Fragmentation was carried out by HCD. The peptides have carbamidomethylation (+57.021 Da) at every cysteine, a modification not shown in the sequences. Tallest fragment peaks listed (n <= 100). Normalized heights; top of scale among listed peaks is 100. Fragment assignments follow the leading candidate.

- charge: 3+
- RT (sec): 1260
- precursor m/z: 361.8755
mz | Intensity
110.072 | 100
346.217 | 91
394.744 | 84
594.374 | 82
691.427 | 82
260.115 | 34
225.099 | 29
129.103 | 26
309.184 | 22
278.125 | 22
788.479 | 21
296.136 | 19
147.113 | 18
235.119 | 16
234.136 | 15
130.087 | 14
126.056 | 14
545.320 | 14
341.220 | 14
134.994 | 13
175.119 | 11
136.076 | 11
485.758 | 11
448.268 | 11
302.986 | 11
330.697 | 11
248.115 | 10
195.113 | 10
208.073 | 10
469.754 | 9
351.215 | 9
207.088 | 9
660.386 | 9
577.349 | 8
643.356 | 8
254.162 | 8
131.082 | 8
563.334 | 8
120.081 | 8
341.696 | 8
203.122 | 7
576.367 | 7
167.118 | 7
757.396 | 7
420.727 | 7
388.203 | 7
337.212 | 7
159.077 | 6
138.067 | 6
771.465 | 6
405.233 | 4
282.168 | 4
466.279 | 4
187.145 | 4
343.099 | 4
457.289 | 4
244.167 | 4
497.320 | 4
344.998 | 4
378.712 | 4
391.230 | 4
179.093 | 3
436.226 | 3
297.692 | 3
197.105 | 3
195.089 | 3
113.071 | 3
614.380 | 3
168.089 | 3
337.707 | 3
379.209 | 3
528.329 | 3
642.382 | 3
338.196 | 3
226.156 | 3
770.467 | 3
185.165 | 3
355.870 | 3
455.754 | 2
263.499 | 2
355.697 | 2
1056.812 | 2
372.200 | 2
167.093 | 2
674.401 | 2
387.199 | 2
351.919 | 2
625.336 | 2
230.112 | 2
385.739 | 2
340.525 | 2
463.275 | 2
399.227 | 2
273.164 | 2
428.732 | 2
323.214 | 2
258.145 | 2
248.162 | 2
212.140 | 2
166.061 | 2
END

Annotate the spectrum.
147.11 y1 +K; 244.17 y2 +P; 341.22 y3 +P; 497.32 y4 +R; 594.37 y5 +P; 297.69 y5(2+); 691.43 y6 +P; 346.22 y6(2+); 788.48 y7 +P; 394.74 y7(2+); 263.50 y7(3+); 463.28 y8(2+) +H; 309.18 y8(3+); 338.20 y9(3+) +S; 159.08 b2 +AS; 296.14 b3 +H; 372.20 b7(2+); 420.73 b8(2+) +P; 129.10 y1-18; 130.09 y1-17; 226.16 y2-18; 577.35 y5-17; 674.40 y6-17; 337.71 y6-17(2+); 278.13 b3-18; 131.08 a2; 355.87 precursor-18(3+); 167.12 PP-28 internal; 195.11 PP internal; 197.11 SH-28 internal; 207.09 SH-18 internal; 225.10 SH internal; 235.12 HP internal; 254.16 PR internal; 351.22 PPR internal; 448.27 PPPR internal; 545.32 PPPRP internal; 110.07 imm H

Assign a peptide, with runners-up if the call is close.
{"ASHPPPRPPK": "99%"}